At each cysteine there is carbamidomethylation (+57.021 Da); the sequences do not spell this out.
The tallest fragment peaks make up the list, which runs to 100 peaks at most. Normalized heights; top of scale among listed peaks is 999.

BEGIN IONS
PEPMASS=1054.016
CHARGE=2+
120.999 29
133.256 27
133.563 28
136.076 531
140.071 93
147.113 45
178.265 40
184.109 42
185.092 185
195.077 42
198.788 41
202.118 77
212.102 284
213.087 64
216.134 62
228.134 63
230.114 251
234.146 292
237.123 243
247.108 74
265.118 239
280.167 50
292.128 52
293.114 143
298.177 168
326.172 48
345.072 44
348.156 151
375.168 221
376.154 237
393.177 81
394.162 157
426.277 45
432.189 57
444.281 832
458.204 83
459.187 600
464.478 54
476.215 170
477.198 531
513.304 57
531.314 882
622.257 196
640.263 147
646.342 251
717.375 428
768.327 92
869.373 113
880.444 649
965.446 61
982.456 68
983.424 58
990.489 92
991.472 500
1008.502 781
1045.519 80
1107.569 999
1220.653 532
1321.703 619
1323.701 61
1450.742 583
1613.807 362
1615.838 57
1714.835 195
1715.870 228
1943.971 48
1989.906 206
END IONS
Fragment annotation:
| m/z | ion |
|---|---|
| 147.113 | y1 |
| 234.146 | y2 |
| 444.281 | y4 |
| 531.314 | y5 |
| 646.342 | y6 |
| 717.375 | y7 |
| 880.444 | y8 |
| 1008.502 | y9 |
| 1107.569 | y10 |
| 1220.653 | y11 |
| 1321.703 | y12 |
| 1450.742 | y13 |
| 1613.807 | y14 |
| 230.114 | b2 |
| 393.177 | b3 |
| 216.134 | y2-H2O |
| 513.304 | y5-H2O |
| 990.489 | y9-H2O |
| 991.472 | y9-NH3 |
| 212.102 | b2-H2O |
| 213.087 | b2-NH3 |
| 375.168 | b3-H2O |
| 376.154 | b3-NH3 |
| 476.215 | b4-H2O |
| 477.198 | b4-NH3 |
| 640.263 | b5-NH3 |
| 768.327 | b6-H2O |
| 869.373 | b7-H2O |
| 982.456 | b8-H2O |
| 202.118 | a2 |
| 185.092 | internal SP |
| 228.134 | internal VQ |
| 237.123 | internal TY-CO |
| 247.108 | internal TY-H2O |
| 265.118 | internal TY |
| 280.167 | internal SPL-H2O |
| 292.128 | internal QY |
| 293.114 | internal YE |
| 298.177 | internal SPL |
| 394.162 | internal TYE |
| 136.076 | Imm-Y |
Ranking:
- QTYTYETLVQYADSPLSK [99%]
Modifications: none; Molecular formula: C95H143N21O33; Monoisotopic mass: 2106.0157 Da; Share of listed intensity explained: 82%; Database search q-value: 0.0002; Precursor neutral mass: 2106.017 Da

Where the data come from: The study's record names Spodoptera frugiperda and Trichoplusia ni. Sample details: strain: High Five; material: cells; extract: tryptic peptides, high pH reversed-phase prefractionated; method: MaxQuant Andromeda peak list, HCD FTMS. Cleaved with trypsin. Fragments with a clear isotope pattern were recalculated as singly charged ions.